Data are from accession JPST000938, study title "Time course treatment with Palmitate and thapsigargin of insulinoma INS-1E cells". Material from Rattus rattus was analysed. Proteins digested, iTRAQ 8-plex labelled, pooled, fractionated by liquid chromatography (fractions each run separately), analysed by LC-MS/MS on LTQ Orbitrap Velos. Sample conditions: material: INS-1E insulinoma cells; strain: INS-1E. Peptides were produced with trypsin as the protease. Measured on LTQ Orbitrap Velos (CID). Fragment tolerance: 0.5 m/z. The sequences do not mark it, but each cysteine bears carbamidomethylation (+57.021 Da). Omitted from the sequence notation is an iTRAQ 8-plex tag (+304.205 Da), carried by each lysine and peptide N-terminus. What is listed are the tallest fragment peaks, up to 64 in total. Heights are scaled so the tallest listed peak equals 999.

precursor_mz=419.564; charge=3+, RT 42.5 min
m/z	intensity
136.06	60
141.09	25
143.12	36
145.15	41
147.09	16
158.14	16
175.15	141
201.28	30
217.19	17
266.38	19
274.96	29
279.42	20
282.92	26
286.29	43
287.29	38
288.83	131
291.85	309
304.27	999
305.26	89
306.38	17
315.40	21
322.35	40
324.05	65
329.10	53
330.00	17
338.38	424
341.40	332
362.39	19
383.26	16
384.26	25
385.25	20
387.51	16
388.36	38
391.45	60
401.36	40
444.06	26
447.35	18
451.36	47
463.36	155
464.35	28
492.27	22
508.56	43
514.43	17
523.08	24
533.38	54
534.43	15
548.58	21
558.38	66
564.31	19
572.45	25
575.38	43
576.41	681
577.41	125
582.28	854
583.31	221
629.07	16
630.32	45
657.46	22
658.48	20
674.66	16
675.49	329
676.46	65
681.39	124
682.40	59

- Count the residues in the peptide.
  Number of residues: 8.

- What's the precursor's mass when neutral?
  1255.670 Da, calculated as (m/z − 1.00728) × 3.

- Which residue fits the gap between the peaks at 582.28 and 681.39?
  The residue mass of valine (V) is 99.07, which matches the gap of 99.11.

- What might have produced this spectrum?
  TGLVYDER
Confidence: 98%

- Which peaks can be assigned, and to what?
  175.15 -> y1, 304.27 -> y2, 582.28 -> y4, 291.85 -> y4²⁺, 681.39 -> y5, 341.40 -> y5²⁺, 463.36 -> b2, 576.41 -> b3, 288.83 -> b3²⁺, 675.49 -> b4, 338.38 -> b4²⁺, 558.38 -> b3-H2O, 657.46 -> b4-H2O, 136.06 -> Y immonium, 464.35 -> b2 iso1, 577.41 -> b3 iso1, 583.31 -> y4 iso1, 676.46 -> b4 iso1, 682.40 -> y5 iso1